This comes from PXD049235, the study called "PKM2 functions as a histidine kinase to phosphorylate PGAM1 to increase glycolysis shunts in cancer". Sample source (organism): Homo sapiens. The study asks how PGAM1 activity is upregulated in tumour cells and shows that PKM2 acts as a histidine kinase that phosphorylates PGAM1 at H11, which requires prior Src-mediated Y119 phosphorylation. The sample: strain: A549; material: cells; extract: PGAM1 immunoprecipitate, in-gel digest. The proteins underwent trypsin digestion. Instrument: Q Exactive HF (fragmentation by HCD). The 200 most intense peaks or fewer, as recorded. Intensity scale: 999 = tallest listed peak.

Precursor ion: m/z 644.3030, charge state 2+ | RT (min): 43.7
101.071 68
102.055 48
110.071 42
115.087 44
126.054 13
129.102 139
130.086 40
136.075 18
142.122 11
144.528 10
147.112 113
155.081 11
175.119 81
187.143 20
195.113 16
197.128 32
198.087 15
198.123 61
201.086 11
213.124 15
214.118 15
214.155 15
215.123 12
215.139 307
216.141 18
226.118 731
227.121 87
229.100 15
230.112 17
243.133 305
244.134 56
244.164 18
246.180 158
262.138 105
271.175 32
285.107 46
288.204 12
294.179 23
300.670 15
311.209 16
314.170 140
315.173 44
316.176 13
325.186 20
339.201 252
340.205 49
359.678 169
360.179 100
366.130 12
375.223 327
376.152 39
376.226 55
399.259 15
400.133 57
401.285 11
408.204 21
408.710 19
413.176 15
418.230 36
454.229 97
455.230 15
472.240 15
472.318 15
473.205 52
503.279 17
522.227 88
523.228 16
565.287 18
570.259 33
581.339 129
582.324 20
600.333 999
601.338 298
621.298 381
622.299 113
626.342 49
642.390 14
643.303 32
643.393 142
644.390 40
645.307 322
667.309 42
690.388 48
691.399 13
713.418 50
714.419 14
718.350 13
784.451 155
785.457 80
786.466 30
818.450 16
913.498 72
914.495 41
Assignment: RSYDVPPPPME
Confidence: likely, 75%
Also possible: anything else (unlikely, 25%)
Annotation: 102.06 E immonium, 136.08 Y immonium, 359.68 b6(2+), 360.18 b6(2+) 13C, 376.15 y3, 408.20 b7(2+), 473.21 y4, 522.23 b4, 523.23 b4 13C, 570.26 y5, 621.30 b5, 622.30 b5 13C, 667.31 y6, 718.35 b6